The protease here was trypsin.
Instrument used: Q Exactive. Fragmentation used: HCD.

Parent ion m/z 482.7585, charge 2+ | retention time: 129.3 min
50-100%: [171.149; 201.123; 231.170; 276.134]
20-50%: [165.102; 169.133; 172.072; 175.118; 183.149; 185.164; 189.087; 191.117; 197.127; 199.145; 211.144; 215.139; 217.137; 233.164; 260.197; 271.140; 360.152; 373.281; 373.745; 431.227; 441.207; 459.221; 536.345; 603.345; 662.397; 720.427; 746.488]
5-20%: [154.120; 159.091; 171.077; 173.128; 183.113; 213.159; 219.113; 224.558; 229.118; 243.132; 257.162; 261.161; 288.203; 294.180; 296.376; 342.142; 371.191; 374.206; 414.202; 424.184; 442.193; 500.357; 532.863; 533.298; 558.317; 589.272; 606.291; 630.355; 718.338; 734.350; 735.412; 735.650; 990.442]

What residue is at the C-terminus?
Valine [V].

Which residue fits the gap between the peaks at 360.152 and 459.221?
Here the gap is 99.069, a match for valine (V) with its residue mass of 99.068.

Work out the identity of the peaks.
y2 at 231.17, y6 at 662.40, b2 at 189.09, b4 at 360.15, b5 at 459.22, b6 at 606.29, b7 at 734.35, y2-H2O at 213.16, b2-H2O at 171.08, b4-H2O at 342.14, b5-H2O at 441.21, b5-NH3 at 442.19, b6-NH3 at 589.27, a5 at 431.23, NGV internal at 271.14

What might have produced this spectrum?
  STNGVFQLV	very high, 99%

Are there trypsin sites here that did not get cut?
No missed sites.

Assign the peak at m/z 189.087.
The peak at m/z 189.087 comes from b2, that is, the first 2 residues (ST), charge 1+.